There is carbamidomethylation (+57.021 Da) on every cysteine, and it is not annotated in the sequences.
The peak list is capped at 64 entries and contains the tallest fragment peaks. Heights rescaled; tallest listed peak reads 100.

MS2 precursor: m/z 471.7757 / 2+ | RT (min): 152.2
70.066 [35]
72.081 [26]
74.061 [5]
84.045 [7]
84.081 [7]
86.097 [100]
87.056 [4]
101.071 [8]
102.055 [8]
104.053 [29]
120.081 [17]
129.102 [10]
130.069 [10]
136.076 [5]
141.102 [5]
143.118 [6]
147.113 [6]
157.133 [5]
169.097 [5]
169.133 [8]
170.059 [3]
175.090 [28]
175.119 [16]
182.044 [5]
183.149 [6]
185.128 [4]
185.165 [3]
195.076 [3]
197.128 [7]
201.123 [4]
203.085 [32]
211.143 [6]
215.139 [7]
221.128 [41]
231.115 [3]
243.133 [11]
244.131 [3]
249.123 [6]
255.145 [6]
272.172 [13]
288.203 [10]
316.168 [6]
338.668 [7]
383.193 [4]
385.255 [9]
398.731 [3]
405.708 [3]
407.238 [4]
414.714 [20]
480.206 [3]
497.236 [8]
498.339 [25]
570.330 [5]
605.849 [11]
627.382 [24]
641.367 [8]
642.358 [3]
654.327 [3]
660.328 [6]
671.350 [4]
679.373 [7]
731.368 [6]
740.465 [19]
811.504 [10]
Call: MALELLPR - 99%
Mods: none | Chemical formula: C42H75N11O11S | Monoisotopic mass: 941.5368 Da | Mass error: +0.0 ppm | Explained intensity: 56% | Measured neutral mass: 941.537 Da | Termini: one end was not made by the enzyme
Fragment annotation:
y1	175.119
y2	272.172
y3	385.255
y4	498.339
y5	627.382
y6	740.465
y7	811.504
b2	203.085
b3	316.168
y2-17	255.145
a2	175.090
AL-28 internal	157.133
LP-28 internal	183.149
AL internal	185.128
LP internal	211.143
LE-28 internal	215.139
LE internal	243.133
imm P	70.066
imm E-18	84.045
imm L/I	86.097
imm E	102.055
imm M	104.053

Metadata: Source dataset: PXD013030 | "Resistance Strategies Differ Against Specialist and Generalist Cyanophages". Sample details: organism: Synechococcus; treatment: uninfected. The peptides come from proteins digested with trypsin. Fragmentation by HCD; spectra measured on Q Exactive.